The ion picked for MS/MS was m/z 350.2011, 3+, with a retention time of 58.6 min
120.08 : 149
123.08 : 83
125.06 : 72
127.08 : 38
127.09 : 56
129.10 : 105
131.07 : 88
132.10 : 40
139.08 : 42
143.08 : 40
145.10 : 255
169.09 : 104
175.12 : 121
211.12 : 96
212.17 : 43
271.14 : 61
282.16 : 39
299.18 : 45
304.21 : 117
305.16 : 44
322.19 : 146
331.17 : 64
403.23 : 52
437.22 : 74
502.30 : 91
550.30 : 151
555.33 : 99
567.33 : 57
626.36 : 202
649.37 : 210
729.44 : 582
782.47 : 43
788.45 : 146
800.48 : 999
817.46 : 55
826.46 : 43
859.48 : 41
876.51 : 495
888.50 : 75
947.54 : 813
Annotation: F immonium = 120.08 | int. AA = 143.08 | a2 = 145.10 | int. AAR = 299.18 | y2-NH3 = 305.16 | y2 = 322.19 | y3 = 437.22 | y4 = 550.30 | y5 = 649.37 | y6-NH3 = 788.45 | y7-NH3 = 859.48 | y7 = 876.51 | y8 = 947.54
Peptide call: TAARVIDRF (0.99)
Formula: C46H77N15O13
Calculated monoisotopic mass: 1047.5825 Da
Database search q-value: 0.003
From protein: Protein AATF (AATF, Q9NY61)
Taxon: Homo sapiens

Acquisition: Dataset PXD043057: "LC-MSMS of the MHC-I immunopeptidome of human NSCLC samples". Source species: Homo sapiens. Frozen tumor tissue homogenized in CHAPS lysis buffer; MHC I complexes immunoprecipitated with W6/32 antibody beads, acid-eluted, peptides desalted on C18 stage tips; label-free nanoLC-MS/MS (C18, positive mode) on Q Exactive HF or Orbitrap Exploris 480. Recorded for this sample: material: lung tumor tissue; clinical group: non-small cell lung carcinoma; extract: MHC class I immunoprecipitation (W6/32), eluted peptides. Digestion: none; peptides measured without protease treatment.